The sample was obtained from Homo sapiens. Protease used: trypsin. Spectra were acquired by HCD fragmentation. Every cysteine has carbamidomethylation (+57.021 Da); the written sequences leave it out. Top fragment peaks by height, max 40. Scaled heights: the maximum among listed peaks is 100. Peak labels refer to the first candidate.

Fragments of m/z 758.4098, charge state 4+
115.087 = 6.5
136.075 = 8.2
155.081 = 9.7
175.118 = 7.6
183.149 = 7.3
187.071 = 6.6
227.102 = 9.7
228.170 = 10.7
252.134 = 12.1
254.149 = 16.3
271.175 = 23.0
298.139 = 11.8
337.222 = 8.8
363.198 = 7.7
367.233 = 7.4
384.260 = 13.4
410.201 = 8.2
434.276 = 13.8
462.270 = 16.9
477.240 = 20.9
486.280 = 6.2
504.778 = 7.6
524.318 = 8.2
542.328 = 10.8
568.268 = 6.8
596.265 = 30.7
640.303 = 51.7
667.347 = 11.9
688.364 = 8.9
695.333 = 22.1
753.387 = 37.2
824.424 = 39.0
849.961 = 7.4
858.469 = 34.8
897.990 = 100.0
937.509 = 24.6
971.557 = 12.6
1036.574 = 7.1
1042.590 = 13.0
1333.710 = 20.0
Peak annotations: 175.12 y1+ +R, 363.20 y3+ +ST, 477.24 y4+ +N, 640.30 y5+ +Y, 753.39 y6+ +L, 824.42 y7+ +A, 937.51 y8+ +L, 1036.57 y9+ +V, 271.18 b2+ +LR[Deamidated], 384.26 b3+ +L, 542.33 b5+ +AS, 504.78 b10++, 1333.71 b13+ +EVP, 897.99 b18++, 254.15 b2-NH3+, 367.23 b3-NH3+, 524.32 b5-H2O+, 155.08 int. PG, 187.07 int. GE, 227.10 int. PE, 252.13 int. PPG, 298.14 int. PEA, 410.20 int. PPSQ, 462.27 int. PPGPL, 596.27 int. PPSQGE, 136.08 imm Y
Leading candidate: LR[Deamidated]LASPPSQGEVPPGPLPEAVLALYNSTR (near certain)
Formula: C136H220N36O42; Calculated mass: 3029.6186 Da; Error: -2.8 ppm; Backbone bonds with an ion: 14 of 28; Organism: Homo sapiens; Precursor neutral mass: 3029.610 Da; Residues whose order the peaks leave open: L1-R2, A4-S5, P6-G10, E11-P13, P14-P18, E19-A20, S27-T28